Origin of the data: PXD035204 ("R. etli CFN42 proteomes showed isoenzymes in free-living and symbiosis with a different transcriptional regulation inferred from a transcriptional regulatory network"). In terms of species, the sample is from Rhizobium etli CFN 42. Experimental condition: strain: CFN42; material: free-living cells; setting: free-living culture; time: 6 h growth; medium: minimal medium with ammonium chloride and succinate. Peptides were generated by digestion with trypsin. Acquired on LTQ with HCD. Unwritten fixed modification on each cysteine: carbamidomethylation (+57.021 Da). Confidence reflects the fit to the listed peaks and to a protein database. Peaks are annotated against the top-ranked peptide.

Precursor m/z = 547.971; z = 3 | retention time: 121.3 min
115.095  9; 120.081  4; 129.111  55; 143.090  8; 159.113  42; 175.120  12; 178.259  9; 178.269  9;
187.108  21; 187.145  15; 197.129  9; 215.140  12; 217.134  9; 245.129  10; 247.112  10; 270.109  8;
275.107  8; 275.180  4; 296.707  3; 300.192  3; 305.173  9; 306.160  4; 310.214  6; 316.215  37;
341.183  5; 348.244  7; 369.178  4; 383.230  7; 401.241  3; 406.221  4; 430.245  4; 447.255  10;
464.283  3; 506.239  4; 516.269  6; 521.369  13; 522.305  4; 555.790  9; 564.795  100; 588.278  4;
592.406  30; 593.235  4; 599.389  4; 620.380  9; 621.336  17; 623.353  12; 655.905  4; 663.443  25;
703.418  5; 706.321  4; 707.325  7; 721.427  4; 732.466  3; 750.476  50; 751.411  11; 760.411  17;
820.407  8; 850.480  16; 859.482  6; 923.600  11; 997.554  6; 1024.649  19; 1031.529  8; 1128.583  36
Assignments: 159.113 = a2 | 175.120 = y1 | 187.108 = b2 | 270.109 = internal-PGD | 300.192 = b3 | 369.178 = internal-PGDV | 383.230 = b4-H2O | 401.241 = b4 | 430.245 = y7++ | 506.239 = internal-PGDVH | 516.269 = y9++ | 522.305 = y4 | 555.790 = y10-H2O++ | 564.795 = y10++ | 621.336 = y11++ | 623.353 = y5 | 760.411 = y6 | 859.482 = y7 | 1031.529 = y9 | 1128.583 = y10
Best match: SVITLPGDVHTALYR
How sure: very high, 99%
PTMs: none
Elemental formula: C74H120N20O22
Monoisotopic mass: 1640.8886 Da
Backbone bonds with an ion: 10 of 14
Source protein: beta-mannosidase (manB2, Q2K7F2)
Location: 27-41
Protein's organism: Rhizobium etli
Neutral mass: 1640.891 Da